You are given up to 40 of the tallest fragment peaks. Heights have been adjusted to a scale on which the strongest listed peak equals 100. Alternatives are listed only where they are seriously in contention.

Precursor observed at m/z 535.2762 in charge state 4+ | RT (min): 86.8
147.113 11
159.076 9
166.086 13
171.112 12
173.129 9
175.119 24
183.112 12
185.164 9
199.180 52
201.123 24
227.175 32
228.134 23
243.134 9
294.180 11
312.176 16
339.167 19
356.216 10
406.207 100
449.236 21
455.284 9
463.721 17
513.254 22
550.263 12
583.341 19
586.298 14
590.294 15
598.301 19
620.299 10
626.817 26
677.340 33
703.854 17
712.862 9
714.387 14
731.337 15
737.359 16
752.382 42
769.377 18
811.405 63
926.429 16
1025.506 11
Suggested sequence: LLEVQMATGGIVDPQHHHR
Confidence in the match: 0.99
PTMs: none; Elemental formula: C92H148N30O27S; Monoisotopic mass: 2137.0851 Da; Precursor mass error: -4.4 ppm; Matched intensity: 74%; Bond coverage: 15 of 18; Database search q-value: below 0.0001; Protein match: Epiplakin 1 (EPPK1, A0A3Q1LMV9); Protein's organism: Bos taurus
Peak labels:
147.113 11 ?
159.076 9 internal TG
166.086 13 ?
171.112 12 internal GI
173.129 9 ?
175.119 24 y1
183.112 12 ?
185.164 9 ?
199.180 52 a2
201.123 24 ?
227.175 32 b2
228.134 23 internal VQ
243.134 9 internal LE
294.180 11 ?
312.176 16 y2
339.167 19 ?
356.216 10 b3
406.207 100 y6(2+)
449.236 21 y3
455.284 9 b4
463.721 17 y7(2+)
513.254 22 y8(2+)
550.263 12 ?
583.341 19 b5
586.298 14 y4
590.294 15 ?
598.301 19 y10(2+)
620.299 10 ?
626.817 26 y11(2+)
677.340 33 y12(2+)
703.854 17 y13-H2O(2+)
712.862 9 y13(2+)
714.387 14 b6
731.337 15 ?
737.359 16 ?
752.382 42 ?
769.377 18 y14-H2O(2+)
811.405 63 y6
926.429 16 y7
1025.506 11 y8

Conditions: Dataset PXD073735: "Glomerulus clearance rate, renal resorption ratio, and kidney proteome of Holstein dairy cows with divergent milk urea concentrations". Organism of origin: Bos taurus. Conditions of this sample: strain: German Holstein; material: kidney cortex and medulla; medium: total mixed ration, 15% crude protein. Digested with trypsin. Mass spectrometer: Q Exactive HF.